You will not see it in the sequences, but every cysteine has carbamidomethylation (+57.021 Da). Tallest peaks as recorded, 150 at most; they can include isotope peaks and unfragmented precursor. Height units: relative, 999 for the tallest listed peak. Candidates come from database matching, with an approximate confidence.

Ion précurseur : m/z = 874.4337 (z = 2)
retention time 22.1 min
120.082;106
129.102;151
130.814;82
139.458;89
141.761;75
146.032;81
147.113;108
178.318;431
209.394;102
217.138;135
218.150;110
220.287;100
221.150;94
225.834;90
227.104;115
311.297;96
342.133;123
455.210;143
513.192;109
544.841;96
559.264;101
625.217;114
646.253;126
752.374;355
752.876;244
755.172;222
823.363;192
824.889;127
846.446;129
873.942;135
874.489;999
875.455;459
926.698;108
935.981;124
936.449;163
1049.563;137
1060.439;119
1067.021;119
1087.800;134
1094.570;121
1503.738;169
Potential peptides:
1) IMPEDIIIN(deam)CSKDAK | 75%
Precursor neutral mass: 1746.853 Da
Fragment ions: {"129.102": "y1-H2O", "147.113": "y1", "217.138": "a2", "218.150": "y2", "342.133": "internal-PED", "752.374": "y13(2+)", "752.876": "y13(2+) 13C", "823.363": "y7", "936.449": "y8", "1503.738": "y13"}

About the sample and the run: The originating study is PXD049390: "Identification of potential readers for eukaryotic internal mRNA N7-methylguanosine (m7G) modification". The sample originates from Homo sapiens. Sample details: strain: HepG2; material: cell lysate; extract: biotinylated RNA probe streptavidin pull-down; fraction: gel band 03. The protease here was trypsin. Run on Orbitrap Fusion Lumos.